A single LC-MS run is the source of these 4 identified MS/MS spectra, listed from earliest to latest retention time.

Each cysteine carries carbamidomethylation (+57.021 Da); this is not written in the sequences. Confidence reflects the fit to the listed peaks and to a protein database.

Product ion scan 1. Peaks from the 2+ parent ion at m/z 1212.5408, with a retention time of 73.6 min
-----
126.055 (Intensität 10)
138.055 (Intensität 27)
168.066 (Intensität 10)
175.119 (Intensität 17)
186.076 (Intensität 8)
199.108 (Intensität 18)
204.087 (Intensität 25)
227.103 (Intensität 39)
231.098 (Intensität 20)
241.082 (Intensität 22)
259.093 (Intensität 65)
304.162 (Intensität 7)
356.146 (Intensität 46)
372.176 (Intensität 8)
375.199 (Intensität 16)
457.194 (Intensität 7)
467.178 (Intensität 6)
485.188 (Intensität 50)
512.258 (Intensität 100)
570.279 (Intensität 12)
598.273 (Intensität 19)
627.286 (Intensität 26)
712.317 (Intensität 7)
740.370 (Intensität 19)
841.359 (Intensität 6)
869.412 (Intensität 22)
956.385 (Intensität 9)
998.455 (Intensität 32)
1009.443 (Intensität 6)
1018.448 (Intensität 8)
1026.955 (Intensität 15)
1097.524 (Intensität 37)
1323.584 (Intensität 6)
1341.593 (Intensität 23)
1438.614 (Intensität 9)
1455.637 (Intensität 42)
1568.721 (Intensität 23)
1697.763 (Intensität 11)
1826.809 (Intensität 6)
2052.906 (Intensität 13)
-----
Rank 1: EEIPEEELNEDVEEIDHAER [0.99]
Peak annotations: 175.119 [y1], 199.108 [int PE-CO], 227.103 [int PE], 231.098 [a2], 241.082 [b2-H2O], 259.093 [b2], 304.162 [y2], 356.146 [int PEE], 372.176 [b3], 375.199 [y3], 485.188 [int PEEE], 512.258 [y4], 570.279 [a5], 598.273 [b5], 627.286 [y5], 712.317 [int PEEELN], 740.370 [y6], 869.412 [y7], 998.455 [y8], 1018.448 [y17-NH3++], 1026.955 [y17++], 1097.524 [y9], 1323.584 [y11-H2O], 1341.593 [y11], 1438.614 [y12-NH3], 1455.637 [y12], 1568.721 [y13], 1697.763 [y14], 1826.809 [y15], 2052.906 [y17]

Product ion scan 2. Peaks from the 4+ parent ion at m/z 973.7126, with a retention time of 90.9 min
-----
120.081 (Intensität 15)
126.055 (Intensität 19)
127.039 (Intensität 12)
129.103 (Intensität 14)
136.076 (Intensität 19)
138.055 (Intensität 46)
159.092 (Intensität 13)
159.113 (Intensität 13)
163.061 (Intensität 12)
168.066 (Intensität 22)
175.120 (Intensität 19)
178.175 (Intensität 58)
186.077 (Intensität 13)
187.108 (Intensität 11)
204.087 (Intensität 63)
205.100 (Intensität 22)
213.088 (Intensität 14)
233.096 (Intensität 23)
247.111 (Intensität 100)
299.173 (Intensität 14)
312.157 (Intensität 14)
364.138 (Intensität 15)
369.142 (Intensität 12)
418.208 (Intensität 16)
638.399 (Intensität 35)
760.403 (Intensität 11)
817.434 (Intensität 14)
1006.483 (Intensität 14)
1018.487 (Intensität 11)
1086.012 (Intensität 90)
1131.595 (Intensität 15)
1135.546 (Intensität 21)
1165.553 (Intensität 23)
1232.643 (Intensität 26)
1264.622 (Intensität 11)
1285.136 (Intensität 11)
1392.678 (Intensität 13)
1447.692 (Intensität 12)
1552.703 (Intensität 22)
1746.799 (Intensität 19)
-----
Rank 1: TMMACGGSIQTSVNALVPDVLGHCQVFEETQIGGER [0.90]
Protein match: T-complex protein 1 subunit eta (Cct7, P80313); Protein's organism: Mus musculus
Peak annotations: 120.081 [imm(F)], 175.120 [y1], 205.100 [a2], 233.096 [b2], 299.173 [int NAL], 312.157 [int VPD], 364.138 [b3], 418.208 [y4], 760.403 [y7], 1018.487 [y9], 1086.012 [y19++], 1135.546 [y20++], 1165.553 [y10], 1264.622 [y11], 1392.678 [y12], 1552.703 [y13], 1746.799 [y15]

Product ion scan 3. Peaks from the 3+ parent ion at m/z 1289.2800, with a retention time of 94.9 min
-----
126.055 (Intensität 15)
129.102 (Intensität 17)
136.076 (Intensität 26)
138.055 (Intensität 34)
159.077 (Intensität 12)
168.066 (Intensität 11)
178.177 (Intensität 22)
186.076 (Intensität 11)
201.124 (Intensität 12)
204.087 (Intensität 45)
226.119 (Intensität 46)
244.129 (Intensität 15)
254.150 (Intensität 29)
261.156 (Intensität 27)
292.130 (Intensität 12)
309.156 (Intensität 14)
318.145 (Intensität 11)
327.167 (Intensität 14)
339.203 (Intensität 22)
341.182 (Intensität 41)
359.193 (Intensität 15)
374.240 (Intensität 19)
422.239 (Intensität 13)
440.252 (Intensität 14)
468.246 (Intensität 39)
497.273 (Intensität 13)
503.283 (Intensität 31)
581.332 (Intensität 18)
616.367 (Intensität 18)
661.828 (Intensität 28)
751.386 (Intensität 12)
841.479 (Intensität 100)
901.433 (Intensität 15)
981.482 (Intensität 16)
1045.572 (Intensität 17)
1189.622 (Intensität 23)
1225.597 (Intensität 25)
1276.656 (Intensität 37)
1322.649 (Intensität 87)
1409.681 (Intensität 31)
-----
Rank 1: GTISVGVDATDLFDRYDEEYEDVSGSGFPQIEINK [0.90]
Protein match: DnaJ homolog subfamily C member 11 (Dnajc11, Q5U458); Protein's organism: Mus musculus
Peak annotations: 129.102 [y1-H2O], 136.076 [imm(Y)], 159.077 [b2], 201.124 [int IS], 226.119 [int PQ], 244.129 [y2-NH3], 254.150 [b3-H2O], 261.156 [y2], 292.130 [int SGF], 339.203 [int PQI], 341.182 [b4-H2O], 359.193 [b4], 374.240 [y3], 440.252 [b5-H2O], 468.246 [int PQIE], 497.273 [b6-H2O], 503.283 [y4], 581.332 [int PQIEI], 616.367 [y5], 841.479 [y7], 1045.572 [y9], 1189.622 [y11]

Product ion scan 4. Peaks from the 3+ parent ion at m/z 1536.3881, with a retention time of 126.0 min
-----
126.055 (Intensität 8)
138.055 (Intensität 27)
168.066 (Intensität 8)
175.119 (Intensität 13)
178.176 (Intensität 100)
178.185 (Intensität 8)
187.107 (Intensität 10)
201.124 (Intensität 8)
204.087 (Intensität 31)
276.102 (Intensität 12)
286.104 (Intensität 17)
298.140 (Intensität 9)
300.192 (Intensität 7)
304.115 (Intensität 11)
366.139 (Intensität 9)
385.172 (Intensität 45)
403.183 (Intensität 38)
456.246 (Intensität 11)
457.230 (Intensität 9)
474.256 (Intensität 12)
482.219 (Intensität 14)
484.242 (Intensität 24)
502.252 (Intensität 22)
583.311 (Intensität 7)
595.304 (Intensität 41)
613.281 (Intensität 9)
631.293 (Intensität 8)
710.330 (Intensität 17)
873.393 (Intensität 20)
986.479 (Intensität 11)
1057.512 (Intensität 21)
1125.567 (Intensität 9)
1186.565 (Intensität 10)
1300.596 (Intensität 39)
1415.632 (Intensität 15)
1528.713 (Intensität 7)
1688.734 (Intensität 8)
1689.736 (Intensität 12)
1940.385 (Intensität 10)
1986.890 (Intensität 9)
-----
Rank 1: VSDTVVEPYNATLSIHQLVENTDETYCIDNEALYDICFR [0.90]
Peak annotations: 175.119 [y1], 187.107 [b2], 201.124 [int TV], 286.104 [int SDT-H2O], 300.192 [int TVV], 304.115 [int SDT], 385.172 [b4-H2O], 403.183 [b4], 456.246 [int LVEN], 474.256 [a5], 482.219 [y3], 484.242 [b5-H2O], 502.252 [b5], 583.311 [b6-H2O], 595.304 [y4], 710.330 [y5], 873.393 [y6], 986.479 [y7], 1057.512 [y8], 1186.565 [y9], 1300.596 [y10], 1415.632 [y11], 1528.713 [y12], 1688.734 [y13], 1689.736 [y13 13C], 1940.385 [b34-H2O++]

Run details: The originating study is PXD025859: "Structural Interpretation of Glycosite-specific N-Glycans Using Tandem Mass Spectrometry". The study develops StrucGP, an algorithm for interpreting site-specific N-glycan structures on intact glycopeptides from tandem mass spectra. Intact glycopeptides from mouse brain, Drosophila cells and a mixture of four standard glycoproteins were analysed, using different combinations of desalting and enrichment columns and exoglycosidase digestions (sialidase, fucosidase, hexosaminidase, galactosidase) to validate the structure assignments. Peptides were generated by digestion with trypsin. For these measurements the instrument was Orbitrap Fusion Lumos and fragmentation was done by HCD.